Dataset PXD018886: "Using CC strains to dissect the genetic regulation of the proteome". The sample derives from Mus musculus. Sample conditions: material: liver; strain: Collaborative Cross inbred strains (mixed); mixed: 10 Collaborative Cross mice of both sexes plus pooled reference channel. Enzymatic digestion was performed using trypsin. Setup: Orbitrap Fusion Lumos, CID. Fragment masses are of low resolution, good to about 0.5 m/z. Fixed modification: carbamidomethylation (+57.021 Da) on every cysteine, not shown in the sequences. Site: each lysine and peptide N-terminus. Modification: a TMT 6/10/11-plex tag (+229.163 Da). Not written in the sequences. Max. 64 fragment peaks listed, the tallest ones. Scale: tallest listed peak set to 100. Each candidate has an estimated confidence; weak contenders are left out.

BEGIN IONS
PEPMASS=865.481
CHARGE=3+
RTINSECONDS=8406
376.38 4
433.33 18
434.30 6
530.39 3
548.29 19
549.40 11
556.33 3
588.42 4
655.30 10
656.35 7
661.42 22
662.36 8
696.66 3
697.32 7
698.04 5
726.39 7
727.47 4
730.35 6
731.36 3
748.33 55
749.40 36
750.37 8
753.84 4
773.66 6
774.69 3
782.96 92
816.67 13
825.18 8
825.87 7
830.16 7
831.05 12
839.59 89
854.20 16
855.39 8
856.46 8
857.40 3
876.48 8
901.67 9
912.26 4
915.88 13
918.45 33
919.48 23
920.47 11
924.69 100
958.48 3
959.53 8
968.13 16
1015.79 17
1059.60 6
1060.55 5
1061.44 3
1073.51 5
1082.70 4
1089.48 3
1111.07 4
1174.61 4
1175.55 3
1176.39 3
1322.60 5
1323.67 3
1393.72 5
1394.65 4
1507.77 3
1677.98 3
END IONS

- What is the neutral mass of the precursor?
  2593.421 Da, the result of (m/z minus 1.00728) times 3.

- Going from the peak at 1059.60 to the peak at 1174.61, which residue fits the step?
  The residue matching the gap of 115.01 is aspartate (D), residue mass 115.03.

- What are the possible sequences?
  {"VQVVAEGFDFANGIGISLDGK": 0.99}

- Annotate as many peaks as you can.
  433.33: y2+, 434.30: y2+ M+1, 548.29: y3+, 556.33: b3+, 655.30: b4+, 661.42: y4+ or b10++, 726.39: b5+, 727.47: b5+ M+1, 730.35: y5-H2O+, 748.33: y5+, 753.84: b12++, 918.45: y7+, 919.48: y7+ M+1, 958.48: b17-H2O++, 1059.60: b8+, 1174.61: b9+, 1175.55: b9+ M+1

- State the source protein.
  Serum paraoxonase/arylesterase 1 (Pon1, P52430), residues 213 to 233.

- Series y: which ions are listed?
  y2, y3, y5 and y7.

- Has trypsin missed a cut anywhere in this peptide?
  No missed sites.

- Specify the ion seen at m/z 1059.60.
  Ion b8+ is the peak at m/z 1059.60: the first 8 residues (VQVVAEGF), charge 1+.